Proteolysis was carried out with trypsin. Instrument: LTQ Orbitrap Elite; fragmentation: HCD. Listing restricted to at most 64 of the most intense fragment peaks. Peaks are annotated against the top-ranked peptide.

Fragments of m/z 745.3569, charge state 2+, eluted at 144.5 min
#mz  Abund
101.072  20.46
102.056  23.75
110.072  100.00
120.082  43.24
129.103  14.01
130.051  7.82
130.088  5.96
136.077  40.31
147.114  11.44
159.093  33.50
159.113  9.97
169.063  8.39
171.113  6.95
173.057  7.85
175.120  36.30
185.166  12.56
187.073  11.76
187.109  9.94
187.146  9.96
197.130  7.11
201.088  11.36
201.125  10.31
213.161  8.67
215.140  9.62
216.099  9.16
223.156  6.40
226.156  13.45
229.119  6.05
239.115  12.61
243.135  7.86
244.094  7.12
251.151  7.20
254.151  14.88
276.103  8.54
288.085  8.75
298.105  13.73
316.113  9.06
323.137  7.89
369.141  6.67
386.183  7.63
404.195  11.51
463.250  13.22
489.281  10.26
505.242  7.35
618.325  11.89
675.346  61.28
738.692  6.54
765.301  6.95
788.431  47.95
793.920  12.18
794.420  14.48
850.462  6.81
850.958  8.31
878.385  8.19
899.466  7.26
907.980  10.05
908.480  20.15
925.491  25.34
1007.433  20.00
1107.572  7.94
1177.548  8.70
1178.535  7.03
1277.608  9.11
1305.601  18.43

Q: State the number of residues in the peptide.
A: Peptide length = 13 residues.

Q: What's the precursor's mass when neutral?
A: The neutral mass is 1488.699 Da, from (m/z − 1.00728) × 2.

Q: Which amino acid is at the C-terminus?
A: Residue: phenylalanine (F).

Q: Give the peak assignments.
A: y3 = 404.195; y4 = 505.242; y5 = 618.325; y7 = 788.431; b2 = 187.073; b3 = 316.113; y3-18 = 386.183; y8-18 = 899.466; b2-18 = 169.063; b3-18 = 298.105; b4-18 = 369.141; a1 = 102.056; imm H = 110.072; imm F = 120.082; imm W = 159.093

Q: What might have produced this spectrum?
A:
* EGEAWEAVLTHTF [99%]

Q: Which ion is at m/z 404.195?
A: Ion y3 is the peak at m/z 404.195: the last 3 residues (HTF), charge 1+.